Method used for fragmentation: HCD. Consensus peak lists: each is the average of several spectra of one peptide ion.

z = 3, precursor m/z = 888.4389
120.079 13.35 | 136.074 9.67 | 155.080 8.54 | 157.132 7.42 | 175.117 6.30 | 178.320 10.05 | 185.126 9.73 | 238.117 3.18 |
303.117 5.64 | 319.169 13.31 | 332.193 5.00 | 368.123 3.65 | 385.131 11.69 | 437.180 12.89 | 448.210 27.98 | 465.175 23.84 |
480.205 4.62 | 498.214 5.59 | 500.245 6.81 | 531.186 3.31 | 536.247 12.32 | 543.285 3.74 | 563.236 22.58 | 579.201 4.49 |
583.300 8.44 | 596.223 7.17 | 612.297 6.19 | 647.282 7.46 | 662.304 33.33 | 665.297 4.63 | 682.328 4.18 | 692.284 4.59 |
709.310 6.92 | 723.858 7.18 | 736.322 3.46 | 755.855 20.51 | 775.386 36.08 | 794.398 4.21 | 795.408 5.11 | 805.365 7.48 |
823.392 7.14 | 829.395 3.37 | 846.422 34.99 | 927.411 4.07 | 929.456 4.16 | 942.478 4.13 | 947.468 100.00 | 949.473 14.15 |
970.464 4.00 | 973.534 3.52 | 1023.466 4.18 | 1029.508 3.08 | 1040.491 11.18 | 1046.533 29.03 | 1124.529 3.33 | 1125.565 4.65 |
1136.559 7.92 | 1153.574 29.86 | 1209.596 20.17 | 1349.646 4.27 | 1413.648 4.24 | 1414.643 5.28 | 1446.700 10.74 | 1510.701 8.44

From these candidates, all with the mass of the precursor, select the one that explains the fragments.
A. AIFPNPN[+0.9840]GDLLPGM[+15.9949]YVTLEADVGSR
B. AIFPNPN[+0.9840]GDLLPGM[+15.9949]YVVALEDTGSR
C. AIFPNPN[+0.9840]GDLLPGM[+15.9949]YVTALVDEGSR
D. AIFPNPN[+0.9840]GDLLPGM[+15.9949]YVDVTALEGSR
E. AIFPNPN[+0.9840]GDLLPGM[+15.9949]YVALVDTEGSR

The answer is C, AIFPNPN[+0.9840]GDLLPGM[+15.9949]YVTALVDEGSR. Matches (b and y ions) = 15 for A, 14 for B, 19 for C, 15 for D and 15 for E.

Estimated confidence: highly likely, 95%
What each peak is:
  120.079 F immonium
  136.074 Y immonium
  155.080 internal-PG
  157.132 a2
  175.117 y1
  185.126 b2
  319.169 y3
  332.193 b3
  368.123 internal-GM[+15.9949]Y
  385.131 internal-PN[+0.9840]GD
  448.210 y4
  465.175 internal-PGM[+15.9949]Y
  498.214 internal-PN[+0.9840]GDL
  543.285 b5
  563.236 y5
  596.223 internal-PNPN[+0.9840]GD
  662.304 y6
  665.297 internal-PGM[+15.9949]YVT
  723.858 y14-CH4SO++
  755.855 y14++
  775.386 y7
  829.395 y8-NH3
  846.422 y8
  927.411 b9
  929.456 y9-H2O
  947.468 y9
  1023.466 b10-NH3
  1029.508 y10-NH3
  1040.491 b10
  1046.533 y10
  1125.565 a11
  1136.559 b11-NH3
  1153.574 b11
  1209.596 y11
  1349.646 y13-CH4SO
  1413.648 y13
  1414.643 y13 isotope
  1446.700 y14-CH4SO
  1510.701 y14